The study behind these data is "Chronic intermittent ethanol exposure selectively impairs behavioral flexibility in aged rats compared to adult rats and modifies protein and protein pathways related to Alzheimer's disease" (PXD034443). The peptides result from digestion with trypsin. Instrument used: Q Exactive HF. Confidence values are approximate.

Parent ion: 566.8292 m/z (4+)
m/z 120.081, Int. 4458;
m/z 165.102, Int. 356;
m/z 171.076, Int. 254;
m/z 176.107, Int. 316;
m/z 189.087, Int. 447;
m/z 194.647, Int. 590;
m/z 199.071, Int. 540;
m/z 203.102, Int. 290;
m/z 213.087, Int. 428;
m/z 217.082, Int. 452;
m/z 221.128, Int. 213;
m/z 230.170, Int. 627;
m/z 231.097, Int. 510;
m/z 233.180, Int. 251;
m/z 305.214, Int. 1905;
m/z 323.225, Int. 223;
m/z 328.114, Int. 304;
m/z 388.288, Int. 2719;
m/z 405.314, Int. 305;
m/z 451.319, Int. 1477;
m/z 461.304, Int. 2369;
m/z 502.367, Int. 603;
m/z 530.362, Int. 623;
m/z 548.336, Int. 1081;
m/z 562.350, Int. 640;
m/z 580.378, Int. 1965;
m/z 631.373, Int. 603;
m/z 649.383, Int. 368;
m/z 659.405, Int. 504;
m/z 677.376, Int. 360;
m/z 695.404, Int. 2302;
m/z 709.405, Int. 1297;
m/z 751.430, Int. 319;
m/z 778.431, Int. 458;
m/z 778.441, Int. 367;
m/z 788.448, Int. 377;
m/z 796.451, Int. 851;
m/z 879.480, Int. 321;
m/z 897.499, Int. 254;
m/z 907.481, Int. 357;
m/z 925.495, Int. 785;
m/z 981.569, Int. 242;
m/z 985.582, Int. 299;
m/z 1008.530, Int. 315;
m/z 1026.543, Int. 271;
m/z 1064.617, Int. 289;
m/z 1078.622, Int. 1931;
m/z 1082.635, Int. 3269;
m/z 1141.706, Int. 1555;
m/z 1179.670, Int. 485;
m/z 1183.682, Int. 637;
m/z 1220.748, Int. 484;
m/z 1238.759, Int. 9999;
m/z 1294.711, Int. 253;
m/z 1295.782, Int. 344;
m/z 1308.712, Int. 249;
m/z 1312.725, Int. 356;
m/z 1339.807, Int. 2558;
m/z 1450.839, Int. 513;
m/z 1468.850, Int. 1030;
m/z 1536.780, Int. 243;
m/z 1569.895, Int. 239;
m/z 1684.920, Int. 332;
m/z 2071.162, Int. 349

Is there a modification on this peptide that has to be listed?
Yes, list a TMTpro tag on K2, a TMTpro tag on K8 and a TMTpro tag on K11.

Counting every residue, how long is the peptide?
Peptide length = 11 residues.

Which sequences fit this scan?
FK[TMTpro]DTETPK[TMTpro]EEK[TMTpro]
Estimated probability: 99%

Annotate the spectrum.
y1+ (451.319), y3+ (709.405), y4+ (1141.706), y5+ (1238.759), y6+ (1339.807), y7+ (1468.850), y8+ (1569.895), b2+ (580.378), b3+ (695.404), b4+ (796.451), b5+ (925.495), b6+ (1026.543), y2-H2O+ (562.350), y5-H2O+ (1220.748), y7-H2O+ (1450.839), b6-H2O+ (1008.530), a5+ (897.499), int. DT-CO (189.087), int. DT-H2O (199.071), int. TE-CO (203.102), int. TE-H2O (213.087), int. DT (217.082), int. TE (231.097), int. PK[TMTpro]-CO (502.367), int. PK[TMTpro] (530.362), int. K[TMTpro]D (548.336), int. K[TMTpro]DT-H2O (631.373), int. K[TMTpro]DT (649.383), int. PK[TMTpro]E (659.405), int. K[TMTpro]DTE (778.431), int. PK[TMTpro]EE (788.448), imm(F) (120.081), cleaved tag (305.214)